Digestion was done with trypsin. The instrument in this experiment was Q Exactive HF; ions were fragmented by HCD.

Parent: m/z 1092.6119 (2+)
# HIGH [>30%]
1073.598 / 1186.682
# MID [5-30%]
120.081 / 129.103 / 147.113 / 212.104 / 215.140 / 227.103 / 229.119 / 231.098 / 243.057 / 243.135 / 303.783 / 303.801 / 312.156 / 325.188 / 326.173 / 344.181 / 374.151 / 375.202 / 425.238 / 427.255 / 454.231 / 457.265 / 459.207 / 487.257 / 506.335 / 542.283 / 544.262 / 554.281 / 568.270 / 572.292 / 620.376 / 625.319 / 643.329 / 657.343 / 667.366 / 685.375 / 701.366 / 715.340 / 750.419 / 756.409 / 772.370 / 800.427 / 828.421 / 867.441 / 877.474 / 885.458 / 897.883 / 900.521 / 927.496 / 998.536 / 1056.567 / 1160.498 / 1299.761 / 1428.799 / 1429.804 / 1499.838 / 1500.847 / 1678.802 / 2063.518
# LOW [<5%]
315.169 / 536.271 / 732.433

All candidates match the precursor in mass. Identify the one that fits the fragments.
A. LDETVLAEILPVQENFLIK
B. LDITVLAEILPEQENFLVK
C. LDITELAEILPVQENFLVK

Answer: C

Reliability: 0.99
Identified fragments: y9 = 1073.598, y10 = 1186.682, b8 = 885.458, b5 = 572.292, y13 isotope = 1500.847, y11 = 1299.761, y13 = 1499.838, y12 isotope = 1429.804, y12 = 1428.799, b7 = 756.409, ITE internal = 344.181, b5-H2O = 554.281, y5 = 620.376, F immonium = 120.081, b6 = 685.375, DITE internal = 459.207, y7 = 877.474, PVQE internal = 454.231, PVQENF internal = 715.340, PVQ internal = 325.188, IT internal = 215.140, b6-H2O = 667.366, y4 = 506.335, ITE-H2O internal = 326.173, b8-H2O = 867.441, y13++ = 750.419, TE internal = 231.098, b9 = 998.536, y9-NH3 = 1056.567, y1 = 147.113, PVQEN internal = 568.270, y1-H2O = 129.103, ITEL internal = 457.265, EL internal = 243.135, b2 = 229.119, b4-H2O = 425.238, NFL internal = 375.202, LAEI internal = 427.255